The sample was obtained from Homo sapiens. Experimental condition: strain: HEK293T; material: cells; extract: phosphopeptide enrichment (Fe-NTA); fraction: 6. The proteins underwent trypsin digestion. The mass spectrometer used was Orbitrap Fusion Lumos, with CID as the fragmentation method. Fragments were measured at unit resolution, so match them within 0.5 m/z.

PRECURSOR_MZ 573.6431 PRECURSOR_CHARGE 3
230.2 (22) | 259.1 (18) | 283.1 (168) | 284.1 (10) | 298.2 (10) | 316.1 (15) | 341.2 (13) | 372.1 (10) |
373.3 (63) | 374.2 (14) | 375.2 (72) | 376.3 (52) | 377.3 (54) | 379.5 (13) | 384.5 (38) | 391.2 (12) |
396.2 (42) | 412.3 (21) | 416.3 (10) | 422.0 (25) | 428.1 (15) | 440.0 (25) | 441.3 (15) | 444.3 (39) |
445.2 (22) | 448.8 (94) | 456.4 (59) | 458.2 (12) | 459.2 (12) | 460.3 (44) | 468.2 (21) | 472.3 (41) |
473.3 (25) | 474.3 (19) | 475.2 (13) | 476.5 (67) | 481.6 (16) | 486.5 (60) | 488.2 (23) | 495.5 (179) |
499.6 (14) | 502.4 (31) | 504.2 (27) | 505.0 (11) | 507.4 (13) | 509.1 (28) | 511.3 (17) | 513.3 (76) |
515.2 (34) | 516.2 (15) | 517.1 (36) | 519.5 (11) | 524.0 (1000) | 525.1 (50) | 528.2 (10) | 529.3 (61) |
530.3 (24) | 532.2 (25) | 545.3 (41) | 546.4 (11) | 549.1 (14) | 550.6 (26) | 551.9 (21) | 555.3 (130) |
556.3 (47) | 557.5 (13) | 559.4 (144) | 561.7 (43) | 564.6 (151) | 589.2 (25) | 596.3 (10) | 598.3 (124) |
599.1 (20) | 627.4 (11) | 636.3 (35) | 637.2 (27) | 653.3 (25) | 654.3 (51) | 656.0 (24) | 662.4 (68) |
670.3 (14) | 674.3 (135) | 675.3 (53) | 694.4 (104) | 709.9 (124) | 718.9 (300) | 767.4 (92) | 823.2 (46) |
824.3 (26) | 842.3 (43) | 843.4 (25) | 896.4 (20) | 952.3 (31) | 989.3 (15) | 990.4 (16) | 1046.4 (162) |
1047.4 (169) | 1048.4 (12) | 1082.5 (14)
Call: [+229.1629]-IIPTLEEGLQLPS[+79.9663]
Probability correct: 99%
Modified residues: a TMT 6/10/11-plex tag on the N-terminus and phosphorylation on S13 | Formula: C72[13C]4H129N15[15N]O26P | Share of listed intensity explained: 45% | Bonds covered: 8 of 12 | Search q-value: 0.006 | Protein's organism: Homo sapiens | Order not shown by the fragments: I1-I2, P3-T4, G8-L9, P12-S13
Explained peaks:
283.1	y2
396.2	y3
448.8	b6^2
456.4	b2
524.0	y4
525.1	y4+i
598.3	b9^2
654.3	b4
694.4	y6
709.9	b11-H2O^2
718.9	b11^2
767.4	b12^2 or b5
952.3	y8
1047.4	y9-H2O
1048.4	y9-H2O+i